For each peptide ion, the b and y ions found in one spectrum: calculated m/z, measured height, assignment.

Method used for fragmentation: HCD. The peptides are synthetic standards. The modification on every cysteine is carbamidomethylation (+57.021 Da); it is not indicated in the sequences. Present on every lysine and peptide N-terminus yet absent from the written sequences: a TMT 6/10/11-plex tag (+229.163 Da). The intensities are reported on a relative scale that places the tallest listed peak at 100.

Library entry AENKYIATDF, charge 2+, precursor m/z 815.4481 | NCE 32
{166.086, 2} "y1"
{281.113, 2} "y2"
{301.207, 6} "b1"
{430.250, 9} "b2"
{532.811, 33} "b5^2"
{544.293, 3} "b3"
{589.353, 61} "b6^2"
{624.871, 54} "b7^2"
{675.395, 27} "b8^2"
{732.909, 100} "b9^2"
{901.551, 3} "b4"
{1064.614, 5} "b5"
{1086.603, 3} "y7"
{1177.698, 4} "b6"
{1200.646, 7} "y8"
{1248.735, 3} "b7"
{1329.689, 6} "y9"

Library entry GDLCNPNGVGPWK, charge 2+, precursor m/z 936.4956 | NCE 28
{287.192, 7} "b1"
{376.276, 46} "y1"
{402.219, 51} "b2"
{515.303, 19} "b3"
{542.311, 2} "y8^2"
{562.355, 2} "y2"
{659.408, 33} "y3"
{675.333, 29} "b4"
{716.429, 100} "y4"
{789.376, 68} "b5"
{815.498, 11} "y5"
{872.519, 24} "y6"
{886.429, 6} "b6"
{986.562, 6} "y7"
{1000.472, 16} "b7"
{1057.493, 12} "b8"
{1083.615, 54} "y8"
{1156.562, 46} "b9"
{1197.658, 14} "y9"
{1213.583, 16} "b10"
{1357.688, 8} "y10"
{1470.772, 11} "y11"
{1496.715, 6} "b12"

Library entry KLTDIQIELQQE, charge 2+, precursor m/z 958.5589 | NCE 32
{148.060, 7} "y1"
{276.119, 9} "y2"
{404.178, 3} "y3"
{517.262, 2} "y4"
{579.368, 63} "b6^2"
{587.428, 25} "b1"
{635.910, 36} "b7^2"
{700.432, 100} "b8^2"
{756.974, 28} "b9^2"
{801.560, 3} "b3"
{821.003, 20} "b10^2"
{885.032, 7} "b11^2"
{916.587, 20} "b4"
{1029.671, 10} "b5"
{1157.729, 16} "b6"
{1270.813, 8} "b7"
{1399.856, 13} "b8"
{1512.940, 5} "b9"
{1640.999, 2} "b10"

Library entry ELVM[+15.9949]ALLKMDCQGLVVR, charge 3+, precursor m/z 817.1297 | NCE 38
{175.119, 72} "y1"
{274.187, 11} "y2"
{359.213, 85} "b1"
{373.256, 8} "y3"
{416.229, 6} "y7^2"
{472.297, 72} "b2"
{486.340, 5} "y4"
{543.361, 83} "y5"
{571.365, 58} "b3"
{671.420, 12} "y6"
{686.936, 3} "b8^2"
{717.892, 8} "y10^2"
{718.401, 17} "b4"
{774.434, 17} "y11^2"
{789.438, 15} "b5"
{809.969, 8} "b10^2"
{830.976, 8} "y12^2"
{831.451, 100} "y7"
{866.494, 23} "y13^2"
{902.522, 9} "b6"
{946.477, 20} "y8"
{982.525, 6} "b13^2"
{1015.606, 8} "b7"
{1039.067, 5} "b14^2"
{1077.518, 29} "y9"
{1138.135, 3} "b16^2"
{1434.776, 14} "y10"
{1547.860, 9} "y11"

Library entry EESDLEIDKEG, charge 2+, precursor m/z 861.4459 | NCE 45
{359.213, 42} "b1"
{460.250, 18} "y6^2"
{488.255, 25} "b2"
{562.340, 38} "y3"
{575.287, 10} "b3"
{677.367, 7} "y4"
{690.314, 100} "b4"
{790.451, 7} "y5"
{803.398, 19} "b5"
{932.441, 24} "b6"
{1032.578, 3} "y7"
{1045.525, 3} "b7"
{1160.552, 8} "b8"

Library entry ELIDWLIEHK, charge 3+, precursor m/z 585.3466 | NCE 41
{257.171, 22} "y2^2"
{321.692, 3} "y3^2"
{359.213, 14} "b1"
{376.276, 44} "y1"
{378.234, 2} "y4^2"
{472.297, 21} "b2"
{513.335, 34} "y2"
{585.381, 15} "b3"
{642.377, 22} "y3"
{700.408, 100} "b4"
{755.461, 13} "y4"
{868.545, 2} "y5"
{886.487, 25} "b5"
{999.571, 9} "b6"

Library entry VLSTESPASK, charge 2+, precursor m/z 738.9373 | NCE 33
{329.239, 91} "b1"
{376.276, 100} "y1"
{442.323, 58} "b2"
{463.308, 25} "y2"
{529.355, 33} "b3"
{630.402, 26} "b4"
{631.398, 70} "y4"
{718.430, 62} "y5"
{759.445, 49} "b5"
{846.477, 36} "b6"
{847.472, 31} "y6"
{948.520, 21} "y7"
{1035.552, 52} "y8"
{1148.636, 53} "y9"

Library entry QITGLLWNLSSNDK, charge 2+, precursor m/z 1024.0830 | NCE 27
{358.229, 50} "b1"
{376.276, 100} "y1"
{471.313, 50} "b2"
{572.361, 25} "b3"
{742.466, 50} "b5"
{779.410, 25} "y5"
{855.550, 50} "b6"
{1006.537, 25} "y7"
{1192.616, 25} "y8"

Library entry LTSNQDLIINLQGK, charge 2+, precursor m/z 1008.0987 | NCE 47
{343.254, 71} "b1"
{376.276, 35} "y1"
{433.297, 34} "y2"
{444.302, 33} "b2"
{531.334, 18} "b3"
{561.356, 15} "y3"
{645.377, 21} "b4"
{674.440, 6} "y4"
{773.435, 12} "b5"
{888.462, 100} "b6"
{901.567, 5} "y6"
{1001.547, 19} "b7"
{1014.651, 4} "y7"
{1114.631, 6} "b8"

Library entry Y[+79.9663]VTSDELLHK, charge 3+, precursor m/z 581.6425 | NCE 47
{257.171, 48} "y2^2"
{313.713, 3} "y3^2"
{376.276, 100} "y1"
{473.200, 44} "b1"
{513.335, 56} "y2"
{572.268, 26} "b2"
{626.419, 11} "y3"
{673.316, 11} "b3"
{739.503, 1} "y4"
{760.348, 4} "b4"
{875.375, 56} "b5"
{1004.418, 22} "b6"
{1117.502, 3} "b7"

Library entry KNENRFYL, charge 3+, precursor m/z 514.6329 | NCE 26
{132.102, 33} "y1"
{294.218, 33} "b1^2"
{295.165, 33} "y2"
{351.239, 20} "b2^2"
{415.760, 100} "b3^2"
{472.782, 20} "b4^2"
{550.832, 20} "b5^2"
{705.898, 13} "b7^2"
{712.378, 33} "y5"
{955.463, 13} "y7"

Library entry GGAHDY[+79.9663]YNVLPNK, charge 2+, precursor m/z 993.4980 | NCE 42
{287.192, 8} "b1"
{344.213, 19} "b2"
{376.276, 45} "y1"
{415.250, 32} "b3"
{455.687, 15} "b6^2"
{490.319, 12} "y2"
{537.218, 5} "b7^2"
{552.309, 15} "b4"
{587.371, 100} "y3"
{594.240, 5} "b8^2"
{667.336, 58} "b5"
{700.456, 17} "y4"
{799.524, 5} "y5"
{910.366, 8} "b6"
{1073.429, 4} "b7"
{1187.472, 23} "b8"
{1286.540, 8} "b9"
{1319.660, 5} "y8"

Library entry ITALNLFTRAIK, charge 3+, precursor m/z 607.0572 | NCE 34
{343.254, 66} "b1"
{376.276, 68} "y1"
{409.276, 6} "y5^2"
{444.302, 12} "b2"
{482.811, 7} "y6^2"
{489.360, 39} "y2"
{515.339, 19} "b3"
{539.353, 10} "y7^2"
{560.397, 62} "y3"
{596.374, 12} "y8^2"
{628.423, 20} "b4"
{630.387, 42} "b9^2"
{652.916, 13} "y9^2"
{665.906, 16} "b10^2"
{688.435, 25} "y10^2"
{722.448, 14} "b11^2"
{738.959, 100} "y11^2"
{742.466, 42} "b5"
{855.550, 26} "b6"
{1002.619, 6} "b7"

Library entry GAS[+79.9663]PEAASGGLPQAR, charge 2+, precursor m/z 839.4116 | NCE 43
{175.119, 98} "y1"
{246.156, 20} "y2"
{287.192, 100} "b1"
{358.229, 73} "b2"
{374.215, 5} "y3"
{471.267, 66} "y4"
{525.227, 5} "b3"
{584.352, 9} "y5"
{641.373, 10} "y6"
{698.394, 18} "y7"
{751.323, 3} "b5"
{785.426, 19} "y8"
{822.360, 4} "b6"
{856.464, 15} "y9"
{927.501, 38} "y10"
{1056.543, 8} "y11"
{1153.596, 45} "y12"